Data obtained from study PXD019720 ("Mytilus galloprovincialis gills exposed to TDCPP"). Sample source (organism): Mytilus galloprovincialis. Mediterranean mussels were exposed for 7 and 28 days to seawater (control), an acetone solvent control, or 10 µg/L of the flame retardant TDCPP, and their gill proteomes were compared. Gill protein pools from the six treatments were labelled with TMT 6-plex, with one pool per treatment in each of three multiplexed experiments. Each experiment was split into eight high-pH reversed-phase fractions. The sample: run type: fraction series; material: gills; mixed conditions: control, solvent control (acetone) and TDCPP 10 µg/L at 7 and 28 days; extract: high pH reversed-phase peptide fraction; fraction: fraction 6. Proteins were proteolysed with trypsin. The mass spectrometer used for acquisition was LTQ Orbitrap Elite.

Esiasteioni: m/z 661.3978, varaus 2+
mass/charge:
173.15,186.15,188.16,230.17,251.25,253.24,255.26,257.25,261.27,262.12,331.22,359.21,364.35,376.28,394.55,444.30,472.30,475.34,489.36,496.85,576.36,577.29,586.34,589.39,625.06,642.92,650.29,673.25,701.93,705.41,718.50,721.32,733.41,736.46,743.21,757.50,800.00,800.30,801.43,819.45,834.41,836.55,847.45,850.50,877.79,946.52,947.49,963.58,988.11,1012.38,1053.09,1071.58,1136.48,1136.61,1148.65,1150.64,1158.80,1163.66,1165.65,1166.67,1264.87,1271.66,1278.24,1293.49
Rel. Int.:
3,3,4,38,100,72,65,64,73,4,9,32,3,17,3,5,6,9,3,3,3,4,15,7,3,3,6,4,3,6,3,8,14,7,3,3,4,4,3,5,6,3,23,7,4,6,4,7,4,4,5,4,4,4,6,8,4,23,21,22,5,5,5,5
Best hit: [TMT6plex]-ELNFNVK[TMT6plex]
ID confidence: very high
Theoretical neutral mass: 1320.7807 Da | Mass error: +0.2 ppm | Share of listed intensity explained: 26% | Bond coverage: 6 of 6 | Protein: Kinesin-like protein 6 (MGAL_10B076304, A0A8B6FW02) | Residues: 749-755 | Protein's organism: Mytilus galloprovincialis | Stretches of unproven order: none
Peak assignments:
mz,ion
376.28,y1
475.34,y2
589.39,y3
736.46,y4
850.50,y5
963.58,y6
359.21,b1
472.30,b2
586.34,b3
733.41,b4
847.45,b5
946.52,b6
331.22,a1
444.30,a2
705.41,a4
819.45,a5
230.17,intact tag